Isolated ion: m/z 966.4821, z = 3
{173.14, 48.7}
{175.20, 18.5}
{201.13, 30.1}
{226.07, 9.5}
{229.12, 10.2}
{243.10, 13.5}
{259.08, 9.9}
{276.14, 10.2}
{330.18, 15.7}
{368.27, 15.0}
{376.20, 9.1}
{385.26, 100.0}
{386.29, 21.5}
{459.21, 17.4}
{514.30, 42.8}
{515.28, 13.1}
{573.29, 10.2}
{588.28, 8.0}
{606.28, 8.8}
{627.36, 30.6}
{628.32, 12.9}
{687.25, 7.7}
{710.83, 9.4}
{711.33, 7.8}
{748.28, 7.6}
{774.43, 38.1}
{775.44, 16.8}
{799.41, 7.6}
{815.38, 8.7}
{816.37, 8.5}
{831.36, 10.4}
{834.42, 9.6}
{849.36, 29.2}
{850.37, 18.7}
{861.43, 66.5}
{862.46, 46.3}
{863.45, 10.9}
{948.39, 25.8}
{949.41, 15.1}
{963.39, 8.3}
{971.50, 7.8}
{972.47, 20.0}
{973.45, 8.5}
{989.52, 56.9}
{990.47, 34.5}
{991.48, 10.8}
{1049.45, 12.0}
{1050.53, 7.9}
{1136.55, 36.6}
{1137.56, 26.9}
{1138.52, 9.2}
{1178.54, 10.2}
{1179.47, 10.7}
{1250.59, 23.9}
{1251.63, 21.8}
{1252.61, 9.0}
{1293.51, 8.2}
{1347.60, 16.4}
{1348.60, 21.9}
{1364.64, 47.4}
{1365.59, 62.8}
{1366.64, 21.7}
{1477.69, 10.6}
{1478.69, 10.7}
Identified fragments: a(2) = 173.14, y(1) = 175.20, b(2) = 201.13, b(3) = 330.18, y(3) = 385.26, y(3) M+1 = 386.29, b(4) = 459.21, y(4) = 514.30, y(4) M+1 = 515.28, b(5)-H2O = 588.28, b(5) = 606.28, y(5) = 627.36, y(5) M+1 = 628.32, b(12)++ = 710.83, y(6) = 774.43, y(6) M+1 = 775.44, b(14)-H2O++ = 815.38, b(7)-H2O = 831.36, b(7) = 849.36, b(7) M+1 = 850.37, y(7) = 861.43, y(7) M+1 = 862.46, b(8) = 948.39, b(8) M+1 = 949.41, y(8)-H2O = 971.50, y(8)-NH3 = 972.47, y(8)-NH3 M+1 = 973.45, y(8) = 989.52, y(8) M+1 = 990.47, b(9) = 1049.45, b(9) M+1 = 1050.53, y(9) = 1136.55, y(9) M+1 = 1137.56, b(10) = 1178.54, y(10) = 1250.59, y(10) M+1 = 1251.63, y(11)-NH3 = 1347.60, y(11) = 1364.64, y(12) = 1477.69, y(12) M+1 = 1478.69
Proposed peptide: SLEEFKDVTENQINNFQSFLEPLR
Reliability: 99%
Not ruled out: none in contention
PTMs: none
Molecular formula: C129H197N33O43
Calculated mass: 2896.4243 Da
Bond coverage: 19 of 23
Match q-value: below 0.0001
Source protein: Glutathione S-transferase-like (Tery_4017, Q10XI9)
Position in protein: 144-167
Neutral mass: 2896.424 Da

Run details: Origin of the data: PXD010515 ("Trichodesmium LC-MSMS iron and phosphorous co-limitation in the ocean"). Organism: Trichodesmium erythraeum IMS101. Conditions of this sample: strain: IMS101. Digestion enzyme: trypsin. The peptides were measured on Orbitrap Fusion. Fragments were measured at unit resolution, so match them within 0.5 m/z.